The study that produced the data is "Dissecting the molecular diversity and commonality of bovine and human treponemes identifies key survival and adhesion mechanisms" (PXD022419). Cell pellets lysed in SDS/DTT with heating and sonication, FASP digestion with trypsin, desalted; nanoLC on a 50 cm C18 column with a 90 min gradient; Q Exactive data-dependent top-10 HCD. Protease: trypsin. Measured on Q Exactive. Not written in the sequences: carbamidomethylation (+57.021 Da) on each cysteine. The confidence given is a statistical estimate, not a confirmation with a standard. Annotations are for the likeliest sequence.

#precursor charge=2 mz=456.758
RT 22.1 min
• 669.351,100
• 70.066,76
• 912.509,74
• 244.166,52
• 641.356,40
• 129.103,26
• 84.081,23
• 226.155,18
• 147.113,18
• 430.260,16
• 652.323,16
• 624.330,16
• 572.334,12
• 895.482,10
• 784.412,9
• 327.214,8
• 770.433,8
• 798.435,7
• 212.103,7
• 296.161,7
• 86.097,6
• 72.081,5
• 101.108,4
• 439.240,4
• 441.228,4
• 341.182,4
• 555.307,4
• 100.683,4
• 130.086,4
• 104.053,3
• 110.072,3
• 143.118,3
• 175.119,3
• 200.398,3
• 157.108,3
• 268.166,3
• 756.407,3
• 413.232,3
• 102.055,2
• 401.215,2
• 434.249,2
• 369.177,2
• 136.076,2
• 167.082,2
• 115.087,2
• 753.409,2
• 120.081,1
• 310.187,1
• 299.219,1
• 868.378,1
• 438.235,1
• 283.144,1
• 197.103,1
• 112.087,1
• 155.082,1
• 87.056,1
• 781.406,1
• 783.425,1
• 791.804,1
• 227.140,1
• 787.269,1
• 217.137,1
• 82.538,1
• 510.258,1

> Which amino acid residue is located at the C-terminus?
Lysine, symbol K.

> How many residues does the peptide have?
Length: 8 residues.

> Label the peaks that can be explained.
y1: 147.113
y2: 244.166
y7: 756.407
b3: 327.214
b5: 555.307
b6: 669.351
y1-H2O: 129.103
y1-NH3: 130.086
y2-H2O: 226.155
y2-NH3: 227.140
y3-NH3: 341.182
y4-NH3: 438.235
b2-NH3: 197.103
b3-NH3: 310.187
b4-NH3: 441.228
b6-NH3: 652.323
a3: 299.219
a6: 641.356
precursor: 912.509
internal PN: 212.103
imm(P): 70.066
imm(K-NH3): 84.081
imm(L/I): 86.097
imm(N): 87.056
imm(K): 101.108
imm(M): 104.053
imm(R-NH3): 112.087

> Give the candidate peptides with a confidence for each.
RGLMPNPK
Probability correct: 99%

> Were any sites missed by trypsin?
Cleavage was missed after R1, for a total of 1.

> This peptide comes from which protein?
Large ribosomal subunit protein uL1 (rplA, A0A0B7GTZ5, Treponema phagedenis), residues 130 to 137; number of other genes with the same peptide: 1.

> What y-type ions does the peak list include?
y1, y2 and y7.

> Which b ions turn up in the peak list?
b3, b5 and b6.